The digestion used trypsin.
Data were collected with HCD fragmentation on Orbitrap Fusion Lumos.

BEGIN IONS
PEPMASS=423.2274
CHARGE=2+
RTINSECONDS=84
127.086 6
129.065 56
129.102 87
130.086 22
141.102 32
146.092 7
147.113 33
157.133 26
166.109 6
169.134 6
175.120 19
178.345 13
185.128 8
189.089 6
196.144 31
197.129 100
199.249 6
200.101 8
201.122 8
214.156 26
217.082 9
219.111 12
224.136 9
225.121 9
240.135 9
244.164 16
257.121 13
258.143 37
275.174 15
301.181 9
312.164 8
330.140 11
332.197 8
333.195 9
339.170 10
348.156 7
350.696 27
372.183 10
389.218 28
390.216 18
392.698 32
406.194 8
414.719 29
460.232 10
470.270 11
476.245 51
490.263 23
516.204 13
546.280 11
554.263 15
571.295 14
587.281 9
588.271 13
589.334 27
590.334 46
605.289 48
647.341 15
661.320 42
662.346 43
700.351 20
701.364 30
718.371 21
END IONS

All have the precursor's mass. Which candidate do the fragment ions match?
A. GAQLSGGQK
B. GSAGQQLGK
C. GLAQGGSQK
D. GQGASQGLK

GAQLSGGQK, listed as A.

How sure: 99%
Fragment matches: 129.065 [b2], 129.102 [y1-H2O], 130.086 [y1-NH3], 147.113 [y1], 257.121 [b3], 258.143 [y2-NH3], 275.174 [y2], 330.140 [int. SGGQ], 332.197 [y3], 372.183 [y4-NH3], 389.218 [y4], 414.719 [p-NH3 2+], 476.245 [y5], 554.263 [b7-NH3], 589.334 [y6], 700.351 [y7-NH3]